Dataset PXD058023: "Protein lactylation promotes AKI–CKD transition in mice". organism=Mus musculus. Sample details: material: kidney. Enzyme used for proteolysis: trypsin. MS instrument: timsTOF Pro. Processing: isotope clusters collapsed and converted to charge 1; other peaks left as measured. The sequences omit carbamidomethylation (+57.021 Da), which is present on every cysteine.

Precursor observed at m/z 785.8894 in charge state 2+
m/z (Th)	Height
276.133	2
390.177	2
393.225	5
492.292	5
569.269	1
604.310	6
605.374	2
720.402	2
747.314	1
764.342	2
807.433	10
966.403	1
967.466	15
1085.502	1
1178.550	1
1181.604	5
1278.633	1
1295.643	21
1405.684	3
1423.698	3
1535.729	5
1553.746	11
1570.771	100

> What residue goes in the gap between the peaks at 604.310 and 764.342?
The interval measures 160.032 and matches cysteine (C) with carbamidomethylation, residue mass 160.031.

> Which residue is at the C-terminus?
Residue: arginine (R).

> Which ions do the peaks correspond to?
y3 +FAR (393.225), y4 +V (492.292), y5 +I (605.374), y6 +D (720.402), y7 +S (807.433), y8 +C (967.466), y9 +K(hib) (1181.604), y10 +N (1295.643), y11 +Q (1423.698), b2 +FQ (276.133), b3 +N (390.177), b4 +K(hib) (604.310), b5 +C (764.342), b7 +SD (966.403), b9 +IV (1178.550), y11-H2O (1405.684), b5-NH3 (747.314), parent (1570.771)

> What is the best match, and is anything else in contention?
FQNK(hib)CSDIVFAR
Chance of being right: 0.90
Lower-ranked matches: none close